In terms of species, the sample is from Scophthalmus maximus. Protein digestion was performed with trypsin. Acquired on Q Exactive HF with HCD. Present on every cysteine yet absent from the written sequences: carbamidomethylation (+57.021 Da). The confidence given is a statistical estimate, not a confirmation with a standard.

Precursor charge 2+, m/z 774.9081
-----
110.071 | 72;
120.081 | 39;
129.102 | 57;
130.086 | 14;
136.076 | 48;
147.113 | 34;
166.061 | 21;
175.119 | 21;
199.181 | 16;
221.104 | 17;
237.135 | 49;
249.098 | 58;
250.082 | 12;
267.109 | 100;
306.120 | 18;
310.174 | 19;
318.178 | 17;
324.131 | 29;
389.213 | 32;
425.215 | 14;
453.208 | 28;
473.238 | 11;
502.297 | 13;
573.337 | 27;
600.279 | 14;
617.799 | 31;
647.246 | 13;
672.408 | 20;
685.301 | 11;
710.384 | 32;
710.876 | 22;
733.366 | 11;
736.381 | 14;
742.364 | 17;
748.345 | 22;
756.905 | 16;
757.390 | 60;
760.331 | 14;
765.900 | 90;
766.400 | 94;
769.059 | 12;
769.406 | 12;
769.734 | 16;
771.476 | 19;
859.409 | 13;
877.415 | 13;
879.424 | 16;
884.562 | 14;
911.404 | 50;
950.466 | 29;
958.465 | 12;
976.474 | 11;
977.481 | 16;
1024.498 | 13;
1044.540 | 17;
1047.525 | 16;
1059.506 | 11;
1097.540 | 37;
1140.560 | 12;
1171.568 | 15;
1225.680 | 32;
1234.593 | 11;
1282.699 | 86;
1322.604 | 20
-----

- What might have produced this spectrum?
  EHGPEDIVVAIAGNK, 99%

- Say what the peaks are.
  110.071 immonium H | 129.102 y1-H2O | 130.086 y1-NH3 | 147.113 y1 | 249.098 b2-H2O | 267.109 b2 | 306.120 b3-H2O | 318.178 y3 | 324.131 b3 | 389.213 y4 | 502.297 y5 | 573.337 y6 | 647.246 b6-H2O | 672.408 y7 | 710.384 y14^2 | 760.331 b7-H2O | 765.900 parent-H2O^2 | 766.400 parent-NH3^2 | 771.476 y8 | 859.409 b8-H2O | 877.415 b8 | 884.562 y9 | 958.465 b9-H2O | 976.474 b9 | 1047.525 b10 | 1225.680 y12 | 1282.699 y13

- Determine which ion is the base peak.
  The peak at m/z 267.109 is b2: the first 2 residues (EH), charge 1+.